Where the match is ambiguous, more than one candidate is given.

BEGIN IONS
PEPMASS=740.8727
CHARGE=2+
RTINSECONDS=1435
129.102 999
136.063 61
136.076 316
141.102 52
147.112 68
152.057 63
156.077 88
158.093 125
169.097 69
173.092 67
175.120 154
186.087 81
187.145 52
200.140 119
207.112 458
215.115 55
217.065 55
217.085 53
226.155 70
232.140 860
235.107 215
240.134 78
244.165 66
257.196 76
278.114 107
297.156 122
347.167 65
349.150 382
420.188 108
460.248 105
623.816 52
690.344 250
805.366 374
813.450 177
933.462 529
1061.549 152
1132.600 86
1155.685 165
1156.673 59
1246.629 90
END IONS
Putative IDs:
#1 AYNAKKDTEIDGR (99%)
Precursor error: -0.6 ppm
Explained intensity: 67%
Bond coverage: 10 of 12
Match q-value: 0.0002
Observed mass: 1479.731 Da
Fragment matches: imm Y 136.076, y1-NH3 158.093, y1 175.120, int(NA) 186.087, int(AK) 200.140, a2 207.112, y2-NH3 215.115, y2 232.140, b2 235.107, int(KK) 257.196, int(YN) 278.114, y3 347.167, b3 349.150, b4 420.188, y4 460.248, y11++ 623.816, y6 690.344, y7 805.366, y8 933.462, y9 1061.549, y10 1132.600, y11 1246.629

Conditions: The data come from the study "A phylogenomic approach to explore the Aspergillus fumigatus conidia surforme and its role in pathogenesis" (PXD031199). Trypsin shaving of the conidial surface of four Aspergillus species (A. fumigatus, A. fischeri, A. oerlinghausenensis, A. lentulus) in resting and swollen (4 h germinated) conidia. The aim is to find surface proteins unique to A. fumigatus. Three biological replicates per species. Recorded for this sample: material: conidial surface peptides (trypsin shaving); medium: potato dextrose agar. Peptides were produced with trypsin as the protease. The mass spectrometer used for acquisition was Q Exactive HF.